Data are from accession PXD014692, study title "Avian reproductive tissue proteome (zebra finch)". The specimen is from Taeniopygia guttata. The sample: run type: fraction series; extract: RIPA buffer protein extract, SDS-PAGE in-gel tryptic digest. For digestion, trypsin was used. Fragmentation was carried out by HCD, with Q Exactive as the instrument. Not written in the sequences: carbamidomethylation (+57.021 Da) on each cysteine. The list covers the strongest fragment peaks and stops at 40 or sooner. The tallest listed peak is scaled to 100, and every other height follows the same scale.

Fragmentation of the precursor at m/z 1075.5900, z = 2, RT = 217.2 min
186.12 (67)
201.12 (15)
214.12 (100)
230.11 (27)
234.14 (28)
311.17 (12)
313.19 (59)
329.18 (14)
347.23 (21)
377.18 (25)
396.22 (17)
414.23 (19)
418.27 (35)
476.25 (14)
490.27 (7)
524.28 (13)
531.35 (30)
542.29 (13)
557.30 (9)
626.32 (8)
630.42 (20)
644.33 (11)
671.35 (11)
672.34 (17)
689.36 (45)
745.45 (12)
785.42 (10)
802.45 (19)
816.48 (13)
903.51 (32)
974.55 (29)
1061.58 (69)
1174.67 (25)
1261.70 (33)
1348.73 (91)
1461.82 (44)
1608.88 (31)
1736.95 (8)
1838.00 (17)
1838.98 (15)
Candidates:
1. NVVTQFISSLSASADVLALSK | 99%
Mods: none
Calculated monoisotopic mass: 2149.1630 Da
Share of listed intensity explained: 96%
Bond coverage: 18 of 20
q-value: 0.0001
Observed mass: 2149.165 Da
Order not shown by the fragments: N1-V2, S20-K21
Fragment ions: 214.12 b2; 1348.73 y14; 1061.58 y11; 186.12 a2; 313.19 b3; 689.36 b6; 1461.82 y15; 418.27 y4; 1261.70 y13; 903.51 y9; 1608.88 y16; 531.35 y5; 974.55 y10; 234.14 y2; 230.11 int(TQ); 1174.67 y12; 377.18 int(TQF); 347.23 y3; 630.42 y6; 414.23 b4; 802.45 b7; 396.22 b4-H2O; 672.34 b6-NH3; 1838.00 y18; 201.12 int(VT); 476.25 int(VTQF); 329.18 int(VTQ); 524.28 b5-H2O; 542.29 b5; 816.48 y8; 745.45 y7; 311.17 int(VTQ-H2O); 671.35 b6-H2O; 785.42 b7-NH3; 1736.95 y17; 490.27 int(TQFI)